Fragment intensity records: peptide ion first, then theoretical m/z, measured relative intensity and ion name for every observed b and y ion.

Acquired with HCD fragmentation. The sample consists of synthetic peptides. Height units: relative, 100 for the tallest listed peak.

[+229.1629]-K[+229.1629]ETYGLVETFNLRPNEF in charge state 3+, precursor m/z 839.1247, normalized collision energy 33
166.086 4 y_1
358.739 25 b_2++
409.263 29 b_3++
490.794 25 b_4++
506.225 17 y_4
519.305 83 b_5++
575.847 100 b_6++
587.428 4 b_1
625.381 67 b_7++
662.326 12 y_5
689.903 50 b_8++
740.427 25 b_9++
775.410 17 y_6
813.961 4 b_10++
870.982 17 b_11++
889.453 17 y_7
927.524 4 b_12++
1005.575 12 b_13++
1036.521 17 y_8
1137.569 33 y_9
1150.687 8 b_6
1266.611 38 y_10
1365.680 17 y_11
1535.785 4 y_13

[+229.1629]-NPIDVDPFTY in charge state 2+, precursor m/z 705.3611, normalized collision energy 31
182.081 6 y_1
283.129 17 y_2
344.213 10 b_1
527.250 5 y_4
554.350 7 b_3
642.277 1 y_5
669.377 28 b_4
768.445 16 b_5
883.472 100 b_6
980.525 4 b_7
1127.593 14 b_8

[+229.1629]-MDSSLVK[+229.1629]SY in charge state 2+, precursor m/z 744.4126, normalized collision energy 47
182.081 2 y_1
361.211 24 b_1
476.238 86 b_2
563.270 44 b_3
610.360 1 b_7++
626.371 23 y_3
650.302 100 b_4
725.440 10 y_4
763.386 57 b_5
838.524 3 y_5
862.454 18 b_6
925.556 2 y_6
1012.588 3 y_7
1127.615 1 y_8

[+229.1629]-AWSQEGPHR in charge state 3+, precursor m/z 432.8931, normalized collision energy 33
156.593 3 y_2++
175.119 54 y_1
205.119 19 y_3++
233.630 29 y_4++
301.207 37 b_1
312.178 16 y_2
409.231 39 y_3
466.252 100 y_4
487.287 48 b_2
574.319 51 b_3
595.295 54 y_5
702.377 28 b_4
723.353 9 y_6
810.385 3 y_7
831.420 4 b_5
888.441 5 b_6

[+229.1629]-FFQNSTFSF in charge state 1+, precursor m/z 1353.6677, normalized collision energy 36
253.118 2 y_2
377.239 100 b_1
524.307 63 b_2
652.366 56 b_3
766.409 47 b_4
853.441 29 b_5
954.488 14 b_6
1101.557 4 b_7
1188.589 1 b_8

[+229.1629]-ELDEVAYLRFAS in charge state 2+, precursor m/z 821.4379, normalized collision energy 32
177.087 4 y_2
324.155 4 y_3
359.213 55 b_1
472.297 20 b_2
480.257 10 y_4
587.324 100 b_3
593.341 9 y_5
659.864 76 b_9++
716.366 30 b_4
733.398 22 b_10++
756.404 12 y_6
768.917 63 b_11++
815.435 34 b_5
827.441 17 y_7
886.472 49 b_6
926.509 20 y_8
1049.535 25 b_7
1055.552 48 y_9
1162.619 9 b_8
1170.579 14 y_10
1283.663 20 y_11

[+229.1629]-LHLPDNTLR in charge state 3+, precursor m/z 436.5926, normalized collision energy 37
175.119 19 y_1
240.660 18 b_2++
288.203 5 y_2
343.254 83 b_1
358.190 13 y_6++
389.251 5 y_3
480.313 100 b_2
503.294 43 y_4
593.397 9 b_3
618.321 42 y_5
715.373 56 y_6
828.457 2 y_7

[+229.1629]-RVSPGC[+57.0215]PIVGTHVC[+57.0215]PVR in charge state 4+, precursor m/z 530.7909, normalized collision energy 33
175.119 38 y_1
286.690 7 b_3++
315.673 3 y_5++
363.727 7 b_5++
371.240 48 y_3
384.203 46 y_6++
412.229 3 y_11+++
434.727 8 y_7++
443.742 71 b_6++
463.237 13 y_8++
492.268 31 b_7++
497.608 30 b_12+++
512.771 16 y_9++
530.631 10 b_13+++
548.810 67 b_8++
572.372 5 b_3
583.974 8 b_14+++
598.345 33 b_9++
617.840 18 y_11++
626.855 47 b_10++
630.339 100 y_5
677.379 65 b_11++
745.909 10 b_12++
767.398 20 y_6
925.467 16 y_8
1024.536 7 y_9

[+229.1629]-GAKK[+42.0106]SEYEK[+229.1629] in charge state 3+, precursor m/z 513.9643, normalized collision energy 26
328.718 42 b_4++
334.694 16 y_3++
372.234 46 b_5++
376.276 57 y_1
399.216 2 y_4++
436.756 52 b_6++
442.732 6 y_5++
486.324 29 b_3
505.318 90 y_2
518.287 36 b_7++
527.785 10 y_6++
582.809 13 b_8++
656.429 20 b_4
668.382 100 y_3
743.461 9 b_5
797.424 43 y_4
872.504 9 b_6
884.456 39 y_5
1054.562 2 y_6

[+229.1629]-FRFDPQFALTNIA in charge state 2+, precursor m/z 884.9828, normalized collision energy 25
584.311 6 b_7++
619.830 12 b_8++
676.372 24 b_9++
726.896 29 b_10++
783.917 94 b_11++
795.435 65 b_4
840.459 100 b_12++
974.531 24 y_9
1238.652 6 b_8
1351.736 6 b_9

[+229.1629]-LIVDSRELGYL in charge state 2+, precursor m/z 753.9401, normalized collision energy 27
295.165 4 y_2
343.254 19 b_1
352.187 1 y_3
456.338 15 b_2
457.287 4 b_6++
521.808 6 b_7++
555.407 5 b_3
578.350 6 b_8++
606.861 5 b_9++
670.434 100 b_4
688.393 28 b_10++
757.466 1 b_5
837.446 94 y_7
952.473 3 y_8
1051.542 8 y_9
1164.626 11 y_10

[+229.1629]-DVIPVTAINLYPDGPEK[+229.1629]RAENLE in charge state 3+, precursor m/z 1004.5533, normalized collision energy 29
345.197 7 b_1
444.266 11 b_2
544.817 9 y_7++
557.350 31 b_3
657.864 2 y_9++
686.375 100 y_10++
753.471 4 b_5
792.415 17 y_12++
854.518 4 b_6
873.947 4 y_13++
925.556 8 b_7
930.489 2 y_14++
987.510 3 y_15++
1038.640 4 b_8
1088.626 2 y_7
1130.095 3 y_18++
1152.683 3 b_9
1179.629 1 y_19++
1228.155 20 y_20++
1265.767 3 b_10
1284.697 3 y_21++
1334.231 2 y_22++
1371.743 7 y_10
1583.823 10 y_12
1640.910 9 b_13